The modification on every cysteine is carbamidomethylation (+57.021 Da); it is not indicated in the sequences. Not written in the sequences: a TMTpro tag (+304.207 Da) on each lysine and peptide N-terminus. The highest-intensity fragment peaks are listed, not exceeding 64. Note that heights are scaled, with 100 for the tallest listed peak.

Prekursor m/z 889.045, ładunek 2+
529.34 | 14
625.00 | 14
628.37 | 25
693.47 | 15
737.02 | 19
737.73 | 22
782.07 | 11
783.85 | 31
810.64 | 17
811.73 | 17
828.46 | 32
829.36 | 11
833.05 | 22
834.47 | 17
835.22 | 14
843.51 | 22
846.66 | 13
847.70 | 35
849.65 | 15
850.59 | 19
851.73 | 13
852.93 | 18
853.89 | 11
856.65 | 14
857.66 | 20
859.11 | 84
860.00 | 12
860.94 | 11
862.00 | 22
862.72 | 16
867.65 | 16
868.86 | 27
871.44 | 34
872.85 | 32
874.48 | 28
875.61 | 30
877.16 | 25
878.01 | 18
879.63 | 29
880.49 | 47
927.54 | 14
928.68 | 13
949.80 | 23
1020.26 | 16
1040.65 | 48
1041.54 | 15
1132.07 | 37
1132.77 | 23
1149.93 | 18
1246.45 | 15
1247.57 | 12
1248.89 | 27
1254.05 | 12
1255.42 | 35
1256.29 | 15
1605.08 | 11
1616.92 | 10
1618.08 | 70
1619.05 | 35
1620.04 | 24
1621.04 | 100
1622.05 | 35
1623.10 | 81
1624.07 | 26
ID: KLVSIVHGCR (firm)
Elemental formula: C66[13C]14H139N19[15N]4O19S
Calculated monoisotopic mass: 1776.0689 Da
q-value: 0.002
Protein's organism: Homo sapiens
Order taken from the database: S4-I5, H7-R10
What each peak is: [(529.34, "y4"), (625.00, "b6(2+)"), (628.37, "y5"), (828.46, "y7"), (829.36, "y7+i"), (850.59, "b2"), (880.49, "prec-H2O(2+)"), (927.54, "y8"), (949.80, "b3"), (1040.65, "y9"), (1041.54, "y9+i"), (1132.77, "b5-NH3"), (1149.93, "b5"), (1248.89, "b6")]

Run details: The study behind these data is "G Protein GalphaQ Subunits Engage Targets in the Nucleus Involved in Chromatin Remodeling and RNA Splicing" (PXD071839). The sample was prepared from Homo sapiens. Recorded for this sample: strain: HEK293A; material: cells; extract: streptavidin pulldown of biotinylated proteins; multiplexed conditions: Galphaq(Q209L)-TurboID, Galphaq(wild type)-TurboID, TurboID-CaaX control. The protease here was trypsin. How were the spectra acquired? On Orbitrap Fusion, using CID. MS2 resolution: low (0.5 m/z tolerance).